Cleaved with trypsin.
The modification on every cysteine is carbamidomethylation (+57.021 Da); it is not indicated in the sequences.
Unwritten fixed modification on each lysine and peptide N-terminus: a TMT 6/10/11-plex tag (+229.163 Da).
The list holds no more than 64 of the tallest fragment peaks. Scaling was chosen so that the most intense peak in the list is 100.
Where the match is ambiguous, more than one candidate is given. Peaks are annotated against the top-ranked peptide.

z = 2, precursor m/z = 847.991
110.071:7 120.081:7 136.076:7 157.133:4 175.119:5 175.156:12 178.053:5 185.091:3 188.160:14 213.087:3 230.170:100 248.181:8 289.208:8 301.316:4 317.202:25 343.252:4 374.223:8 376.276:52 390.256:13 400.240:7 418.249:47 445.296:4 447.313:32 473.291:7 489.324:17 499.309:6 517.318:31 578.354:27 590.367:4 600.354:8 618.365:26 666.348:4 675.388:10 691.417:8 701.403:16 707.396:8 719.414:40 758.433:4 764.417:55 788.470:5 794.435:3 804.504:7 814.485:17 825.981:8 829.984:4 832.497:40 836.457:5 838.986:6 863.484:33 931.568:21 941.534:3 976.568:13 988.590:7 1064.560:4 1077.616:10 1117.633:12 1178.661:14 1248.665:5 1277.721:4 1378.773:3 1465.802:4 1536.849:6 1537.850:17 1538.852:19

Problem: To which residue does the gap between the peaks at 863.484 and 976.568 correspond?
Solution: Gap of 113.084 observed, consistent with residue mass 113.084 for leucine or isoleucine (L/I).

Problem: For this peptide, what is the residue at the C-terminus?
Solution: That is lysine (K).

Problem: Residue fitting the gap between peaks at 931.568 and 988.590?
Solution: The gap equals 57.022 and corresponds to glycine (G), which has a residue mass of 57.021.

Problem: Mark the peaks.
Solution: y1 (376.276), y2 (447.313), y3 (578.354), y4 (707.396), y5 (764.417), y6 (863.484), y7 (976.568), y8 (1077.616), y9 (1178.661), y10 (1277.721), y11 (1378.773), b1 (317.202), b2 (418.249), b3 (517.318), b4 (618.365), b5 (719.414), b6 (832.497), b7 (931.568), b8 (988.590), b9 (1117.633), b10 (1248.665), b2-H2O (400.240), b3-H2O (499.309), b4-H2O (600.354), b5-H2O (701.403), b6-H2O (814.485), a1 (289.208), a2 (390.256), a3 (489.324), a4 (590.367), a5 (691.417), a6 (804.504), precursor-H2O++ (838.986), tag ion (230.170)

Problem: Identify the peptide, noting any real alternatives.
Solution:
1) STVTTLVGEMAK [secure]

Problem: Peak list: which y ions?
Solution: y1, y2, y3, y4, y5, y6, y7, y8, y9, y10 and y11.

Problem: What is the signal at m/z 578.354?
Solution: Ion y3 is the peak at m/z 578.354: the last 3 residues (MAK), charge 1+.

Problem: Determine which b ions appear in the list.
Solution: b1, b2, b3, b4, b5, b6, b7, b8, b9 and b10.